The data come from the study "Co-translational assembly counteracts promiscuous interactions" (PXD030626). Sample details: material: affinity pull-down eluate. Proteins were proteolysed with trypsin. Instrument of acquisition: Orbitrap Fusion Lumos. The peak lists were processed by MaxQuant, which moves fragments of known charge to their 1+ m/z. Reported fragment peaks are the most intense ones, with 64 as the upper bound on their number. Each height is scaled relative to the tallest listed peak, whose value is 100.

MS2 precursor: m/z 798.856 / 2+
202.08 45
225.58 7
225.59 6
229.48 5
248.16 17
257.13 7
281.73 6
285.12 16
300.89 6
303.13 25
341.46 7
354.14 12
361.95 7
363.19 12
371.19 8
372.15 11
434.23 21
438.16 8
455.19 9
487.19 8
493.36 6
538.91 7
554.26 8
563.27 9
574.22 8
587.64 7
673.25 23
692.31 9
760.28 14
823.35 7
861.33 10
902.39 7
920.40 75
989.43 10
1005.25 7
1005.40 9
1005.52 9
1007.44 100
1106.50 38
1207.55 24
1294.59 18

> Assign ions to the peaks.
202.08 = b2, 248.16 = y2, 285.12 = b3-H2O, 303.13 = b3, 363.19 = y3, 372.15 = b4-H2O, 434.23 = y4, 487.19 = int(PMEE), 563.27 = y5, 673.25 = int(PMEEAD), 692.31 = y6, 823.35 = y7, 902.39 = y8-H2O, 920.40 = y8, 989.43 = y9-H2O, 1007.44 = y9, 1106.50 = y10, 1207.55 = y11, 1294.59 = y12

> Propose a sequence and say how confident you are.
#1 SNTSTVSPMEEADTK, high

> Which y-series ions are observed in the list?
y2, y3, y4, y5, y6, y7, y8, y9, y10, y11 and y12.

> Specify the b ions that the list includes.
b2 and b3.